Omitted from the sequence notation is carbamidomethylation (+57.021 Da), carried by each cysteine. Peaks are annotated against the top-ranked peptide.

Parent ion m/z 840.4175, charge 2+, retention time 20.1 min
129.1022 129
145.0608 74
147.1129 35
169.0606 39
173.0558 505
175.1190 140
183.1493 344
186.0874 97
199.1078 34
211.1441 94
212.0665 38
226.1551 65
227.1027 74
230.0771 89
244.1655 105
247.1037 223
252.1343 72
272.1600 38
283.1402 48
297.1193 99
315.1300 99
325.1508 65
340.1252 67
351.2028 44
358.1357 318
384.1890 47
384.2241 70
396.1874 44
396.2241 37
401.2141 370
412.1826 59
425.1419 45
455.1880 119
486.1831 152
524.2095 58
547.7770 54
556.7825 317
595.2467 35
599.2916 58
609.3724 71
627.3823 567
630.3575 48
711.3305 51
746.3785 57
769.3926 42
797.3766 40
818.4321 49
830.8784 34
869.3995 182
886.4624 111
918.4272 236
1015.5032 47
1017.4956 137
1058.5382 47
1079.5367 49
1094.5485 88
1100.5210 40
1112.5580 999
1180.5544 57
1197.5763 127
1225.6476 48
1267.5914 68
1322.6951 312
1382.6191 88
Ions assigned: 147.1129: y1, 244.1655: y2, 627.3823: y6, 886.4624: y9, 1015.5032: y10, 1112.5580: y11, 556.7825: y11^2, 1225.6476: y12, 1322.6951: y13, 173.0558: b1, 230.0771: b2, 358.1357: b3, 455.1880: b4, 129.1022: y1-H2O, 226.1551: y2-H2O, 384.2241: y4-H2O, 609.3724: y6-H2O, 1094.5485: y11-H2O, 547.7770: y11-H2O^2, 212.0665: b2-H2O, 340.1252: b3-H2O, 145.0608: a1, 183.1493: internal-PI-CO, 186.0874: internal-GQ, 199.1078: internal-TP, 211.1441: internal-PI, 227.1027: internal-PE, 283.1402: internal-GQP, 396.2241: internal-GQPI, 486.1831: internal-PESGD
First choice: (+43.01)-EGQPIPESGDPKGTPK - very high
Molecular formula: C71H114N20O27; Error: +2.5 ppm; Intensity explained: 64%; Cleavages seen: 10 of 15; Protein match: Signal-induced proliferation-associated protein 1 (SIPA1, Q96FS4); Residues: 949-964; Species: Homo sapiens; Precursor neutral mass: 1678.820 Da; Residues the ladder does not order: S8-D10, P11-T14

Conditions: The sample was obtained from Homo sapiens. Sample conditions: clinical group: histologically normal; time: adult; material: natural killer cells; extract: basic reversed-phase peptide fractionation; method: basic reversed-phase fractionation, LTQ Orbitrap Elite; fraction: 04. The peptides result from digestion with trypsin. Precursor fragmentation: HCD.